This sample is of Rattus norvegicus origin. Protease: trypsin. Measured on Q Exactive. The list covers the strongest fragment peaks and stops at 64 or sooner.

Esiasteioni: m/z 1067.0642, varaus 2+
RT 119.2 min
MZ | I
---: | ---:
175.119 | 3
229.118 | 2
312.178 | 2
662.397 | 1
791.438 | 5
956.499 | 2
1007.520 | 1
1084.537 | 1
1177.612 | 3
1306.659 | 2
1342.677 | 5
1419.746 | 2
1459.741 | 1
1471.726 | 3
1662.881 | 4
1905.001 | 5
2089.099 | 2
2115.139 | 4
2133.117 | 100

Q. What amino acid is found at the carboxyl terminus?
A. Arginine [R].

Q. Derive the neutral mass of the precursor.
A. That works out to 2132.114 Da: (m/z − 1.00728) × 2.

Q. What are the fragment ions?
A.
- p, 2133.117
- b12, 1342.677
- y6, 791.438
- y16, 1905.001
- y14, 1662.881
- y1, 175.119
- y10, 1177.612
- b13, 1471.726
- y12, 1419.746
- b8, 956.499
- y11, 1306.659
- b2, 229.118
- y5, 662.397
- y8, 1007.520

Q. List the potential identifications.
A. VELESRLEGLTDEINFLR
Certainty: very strong

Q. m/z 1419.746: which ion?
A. The peak at m/z 1419.746 is y12: the last 12 residues (LEGLTDEINFLR), charge 1+.

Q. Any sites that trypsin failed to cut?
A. Number missed: 1, directly after R6.

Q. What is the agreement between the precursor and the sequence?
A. A theoretical m/z of 1067.0630 puts the error at +1.2 ppm.

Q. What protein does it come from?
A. Keratin, type II cytoskeletal 8 (Krt8, Q10758), residues 208 to 225; the same sequence is also encoded elsewhere (other genes: 1).